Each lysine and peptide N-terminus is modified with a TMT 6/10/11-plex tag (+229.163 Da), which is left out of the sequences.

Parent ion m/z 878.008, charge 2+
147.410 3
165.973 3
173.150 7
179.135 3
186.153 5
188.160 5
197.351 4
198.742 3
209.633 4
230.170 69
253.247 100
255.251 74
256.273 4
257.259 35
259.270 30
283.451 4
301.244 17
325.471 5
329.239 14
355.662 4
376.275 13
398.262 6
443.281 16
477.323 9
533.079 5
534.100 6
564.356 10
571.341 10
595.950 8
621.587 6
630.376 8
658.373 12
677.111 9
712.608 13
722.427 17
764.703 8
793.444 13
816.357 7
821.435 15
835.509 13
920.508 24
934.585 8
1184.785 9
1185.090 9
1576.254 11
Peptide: VNQSYVIGTSTK [confident, 99%]
Modifications: only the fixed ones; Elemental formula: C72[13C]8H133N17[15N]2O24; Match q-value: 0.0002; Residues whose order the peaks leave open: G8-T9
Fragment assignments:
230.170,tag ion
301.244,a1
329.239,b1
376.275,y1
443.281,b2
477.323,y2
564.356,y3
571.341,b3
630.376,a4
658.373,b4
722.427,y5
793.444,a5
821.435,b5
835.509,y6
920.508,b6
934.585,y7

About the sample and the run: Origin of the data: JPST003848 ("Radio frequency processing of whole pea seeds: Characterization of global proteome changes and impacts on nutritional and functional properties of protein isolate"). The material is from Lathyrus oleraceus subsp. oleraceus. The sample: material: seed protein isolate. Digested with trypsin. These spectra were measured on Q Exactive.